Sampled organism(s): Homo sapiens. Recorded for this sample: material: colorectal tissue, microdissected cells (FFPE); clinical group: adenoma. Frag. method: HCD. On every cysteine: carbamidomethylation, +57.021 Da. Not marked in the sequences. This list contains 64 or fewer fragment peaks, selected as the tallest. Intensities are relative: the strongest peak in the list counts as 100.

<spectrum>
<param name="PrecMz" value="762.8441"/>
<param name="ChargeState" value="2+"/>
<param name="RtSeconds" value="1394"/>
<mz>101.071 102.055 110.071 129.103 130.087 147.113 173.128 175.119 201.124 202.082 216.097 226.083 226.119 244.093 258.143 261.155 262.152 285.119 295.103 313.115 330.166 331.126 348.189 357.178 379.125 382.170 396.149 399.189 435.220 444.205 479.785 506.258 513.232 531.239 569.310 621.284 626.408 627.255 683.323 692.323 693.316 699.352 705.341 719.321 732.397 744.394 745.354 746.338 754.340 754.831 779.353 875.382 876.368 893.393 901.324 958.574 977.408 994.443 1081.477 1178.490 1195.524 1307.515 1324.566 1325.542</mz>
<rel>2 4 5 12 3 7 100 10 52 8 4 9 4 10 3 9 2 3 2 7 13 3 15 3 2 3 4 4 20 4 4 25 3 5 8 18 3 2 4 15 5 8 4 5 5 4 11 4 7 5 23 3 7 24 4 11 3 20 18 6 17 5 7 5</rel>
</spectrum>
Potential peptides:
1. SLENSTNSADASSNK (0.99)
Modified residues: none; Calculated mass: 1523.6700 Da; Error: +2.4 ppm; Protein: Ran-binding protein 3 (RANBP3, Q9H6Z4); Position in protein: 306-320; Measured neutral mass: 1523.674 Da
Fragment matches:
imm(E) 102.055
y1-H2O 129.103
y1-NH3 130.087
y1 147.113
a2 173.128
b2 201.124
NS internal 202.082
TN internal 216.097
EN-H2O internal 226.083
EN internal 244.093
y2 261.155
ENS-H2O internal 313.115
b3 330.166
ENS internal 331.126
y3 348.189
LEN internal 357.178
y4 435.220
b4 444.205
y5 506.258
b5-H2O 513.232
b5 531.239
y6 621.284
y7 692.323
y14++ 719.321
b7 746.338
y8 779.353
y9-H2O 875.382
y9-NH3 876.368
y9 893.393
y10-NH3 977.408
y10 994.443
y11 1081.477
y12-NH3 1178.490
y12 1195.524
y13 1324.566